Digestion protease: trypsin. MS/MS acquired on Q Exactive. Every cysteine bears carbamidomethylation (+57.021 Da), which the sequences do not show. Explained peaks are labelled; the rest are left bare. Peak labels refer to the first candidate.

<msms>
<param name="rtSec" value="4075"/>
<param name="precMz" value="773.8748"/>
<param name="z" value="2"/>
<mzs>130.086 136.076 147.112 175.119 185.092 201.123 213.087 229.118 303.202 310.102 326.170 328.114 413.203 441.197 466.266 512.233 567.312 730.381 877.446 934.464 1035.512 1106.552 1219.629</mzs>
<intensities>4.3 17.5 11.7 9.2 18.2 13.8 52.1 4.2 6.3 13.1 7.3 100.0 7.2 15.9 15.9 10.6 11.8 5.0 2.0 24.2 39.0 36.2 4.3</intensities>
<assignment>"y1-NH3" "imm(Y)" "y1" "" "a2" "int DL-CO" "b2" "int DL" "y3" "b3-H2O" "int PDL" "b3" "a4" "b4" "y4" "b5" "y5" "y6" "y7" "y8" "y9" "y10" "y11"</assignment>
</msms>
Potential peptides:
#1 DPDLATGFYTYGVK (99%)
Mods: none; Calculated monoisotopic mass: 1545.7351 Da; Explained intensity: 98%; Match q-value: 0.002; Precursor neutral mass: 1545.735 Da